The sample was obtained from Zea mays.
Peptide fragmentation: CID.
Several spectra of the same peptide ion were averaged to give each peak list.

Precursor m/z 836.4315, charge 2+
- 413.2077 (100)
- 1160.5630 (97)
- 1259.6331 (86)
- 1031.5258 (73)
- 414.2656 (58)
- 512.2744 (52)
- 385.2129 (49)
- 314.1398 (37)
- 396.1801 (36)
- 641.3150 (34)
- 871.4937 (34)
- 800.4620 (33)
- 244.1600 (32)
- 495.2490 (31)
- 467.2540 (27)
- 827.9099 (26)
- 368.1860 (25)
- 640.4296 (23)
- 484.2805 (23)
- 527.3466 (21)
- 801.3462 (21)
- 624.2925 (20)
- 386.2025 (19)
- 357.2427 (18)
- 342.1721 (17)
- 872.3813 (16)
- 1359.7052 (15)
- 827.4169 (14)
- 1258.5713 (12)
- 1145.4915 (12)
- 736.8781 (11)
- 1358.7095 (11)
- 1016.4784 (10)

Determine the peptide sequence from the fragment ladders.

Precursor at m/z 836.4315 and 2+, hence neutral mass 1670.848 Da.

y ions read from the C-terminal end; the starting point is water plus a proton (19.018):
y2 244.1600: +225.1422 = a gap that could be K + P
y3 357.2427: +113.0827 = L/I
y4 414.2656: +57.0229 = G
y5 527.3466: +113.0810 = L/I
y6 640.4296: +113.0830 = L/I
y(n) 800.4620: +160.0324 = a gap that could be C + G
y(n) 871.4937: +71.0317 = A
y(n) 1031.5258: +160.0321 = a gap that could be C + G
y(n) 1160.5630: +129.0372 = E
y(n) 1259.6331: +99.0701 = V
y(n) 1358.7095: +99.0764 = V
What remains between the final y ion and the whole peptide (MH+)? 313.15 = an unresolved gap

b series, read from the N-terminus, beginning at a proton (1.007):
b(n) 314.1398: +313.1325 = an unresolved gap
b(n) 413.2077: +99.0679 = V
b(n) 512.2744: +99.0667 = V
b(n) 641.3150: +129.0406 = E
b(n) 801.3462: +160.0312 = a gap that could be C + G
b(n) 872.3813: +71.0351 = A
b(n) 1145.4915: +273.1102 = a gap that could be S + W
b(n) 1258.5713: +113.0798 = L/I

Sequence with mass gaps: [313.1325 Da]VVE[160.0312 Da]A[160.0324 Da]LLGL[225.1422 Da]. L stands for leucine or isoleucine, which have the same mass.

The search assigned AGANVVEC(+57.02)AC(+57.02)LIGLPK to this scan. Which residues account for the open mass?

AGAN accounts for the 313.1325 gap (calc. 313.139).
C(+57.02) accounts for the 160.0312 gap (calc. 160.031).
C(+57.02) accounts for the 160.0324 gap (calc. 160.031).
PK accounts for the 225.1422 gap (calc. 225.148).
Calculated mass 1670.848 Da; observed 1670.848 Da.

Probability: 99%
Peak annotations: 413.21 b5, 1160.56 y10, 1259.63 y11, 1031.53 y9, 414.27 y4, 512.27 b6, 385.21 a5, 314.14 b4, 396.18 b5-17, 641.32 b7, 871.49 y8, 800.46 y7, 244.16 y2, 495.25 b6-17, 827.91 prec-17^2, 640.43 y6, 484.28 a6, 527.35 y5, 801.35 b8, 624.29 b7-17, 357.24 y3, 342.17 internal-GANV, 872.38 b9, 1359.71 y12 iso1, 827.42 prec-18^2, 1258.57 b12, 1145.49 b11, 736.88 y13^2, 1358.71 y12